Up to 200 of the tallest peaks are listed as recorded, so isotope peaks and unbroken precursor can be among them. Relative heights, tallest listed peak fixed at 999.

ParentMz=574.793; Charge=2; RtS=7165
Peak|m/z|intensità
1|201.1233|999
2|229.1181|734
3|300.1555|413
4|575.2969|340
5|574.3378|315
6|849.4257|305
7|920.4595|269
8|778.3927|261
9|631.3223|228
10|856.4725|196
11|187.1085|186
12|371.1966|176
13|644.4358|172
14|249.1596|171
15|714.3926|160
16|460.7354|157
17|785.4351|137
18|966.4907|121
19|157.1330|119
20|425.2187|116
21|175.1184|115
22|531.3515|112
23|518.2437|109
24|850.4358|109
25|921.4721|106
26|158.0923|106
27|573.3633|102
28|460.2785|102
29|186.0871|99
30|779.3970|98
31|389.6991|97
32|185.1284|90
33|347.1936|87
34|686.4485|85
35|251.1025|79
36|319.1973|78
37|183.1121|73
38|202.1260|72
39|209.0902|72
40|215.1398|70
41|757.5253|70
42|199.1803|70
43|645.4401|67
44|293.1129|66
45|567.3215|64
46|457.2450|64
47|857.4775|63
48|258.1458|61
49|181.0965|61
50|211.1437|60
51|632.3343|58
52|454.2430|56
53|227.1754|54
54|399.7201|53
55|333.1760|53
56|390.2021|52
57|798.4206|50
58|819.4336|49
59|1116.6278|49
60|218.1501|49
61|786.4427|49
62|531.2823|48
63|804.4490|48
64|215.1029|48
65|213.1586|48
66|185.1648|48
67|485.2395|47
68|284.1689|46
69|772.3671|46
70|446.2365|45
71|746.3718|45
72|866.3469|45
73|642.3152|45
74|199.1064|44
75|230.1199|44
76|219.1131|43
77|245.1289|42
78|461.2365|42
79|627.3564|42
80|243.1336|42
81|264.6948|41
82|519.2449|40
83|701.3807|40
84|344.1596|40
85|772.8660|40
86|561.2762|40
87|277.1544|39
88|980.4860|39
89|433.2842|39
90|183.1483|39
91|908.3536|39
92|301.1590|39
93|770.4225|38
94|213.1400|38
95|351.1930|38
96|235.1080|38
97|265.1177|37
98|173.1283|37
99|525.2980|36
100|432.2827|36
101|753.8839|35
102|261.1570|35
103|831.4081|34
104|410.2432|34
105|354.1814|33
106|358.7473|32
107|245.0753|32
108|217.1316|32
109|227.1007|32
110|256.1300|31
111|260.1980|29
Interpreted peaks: 201.12 = a2; 229.12 = b2; 300.16 = b3; 849.43 = y7; 920.46 = y8; 778.39 = b7; 631.32 = y5; 856.47 = y8-CH4SO; 371.20 = b4; 714.39 = y6-CH4SO; 460.74 = y8 2+; 785.44 = y7-CH4SO; 157.13 = internal LA-CO; 425.22 = y7 2+; 518.24 = y4; 850.44 = y7 M+1; 779.40 = b7 M+1; 389.70 = y6 2+; 185.13 = internal LA; 202.13 = a2 M+1; 567.32 = y5-CH4SO; 857.48 = y8-CH4SO M+1; 454.24 = y4-CH4SO; 390.20 = y6 2+ M+1; 786.44 = y7-CH4SO M+1; 284.17 = y2; 230.12 = b2 M+1; 219.11 = internal AF; 461.24 = y8 2+ M+1; 519.24 = y4 M+1; 301.16 = b3 M+1; 831.41 = y7-H2O; 354.18 = y3-NH3
Best match: DLAAFIM(+15.99)SHK
Estimated confidence: very strong, 99%
Elemental formula: C51H81N13O15S
Monoisotopic mass: 1147.5696 Da
Explained intensity: 51%
Source protein: Cytochrome c552 (cycB1, O66981)
Species: Aquifex aeolicus
Order not fixed by the main ion series: D1-L2, H9-K10

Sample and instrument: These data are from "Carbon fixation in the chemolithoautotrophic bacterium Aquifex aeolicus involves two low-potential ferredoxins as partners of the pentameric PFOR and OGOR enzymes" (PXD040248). The material is from Aquifex aeolicus. Experimental condition: strain: VF5; material: cells; medium: SME mineral medium with thiosulfate under H2/CO2; time: late exponential phase; extract: total protein extract (5% SDS), S-Trap digestion. Protease: trypsin. MS/MS on Q Exactive, fragmentation by HCD.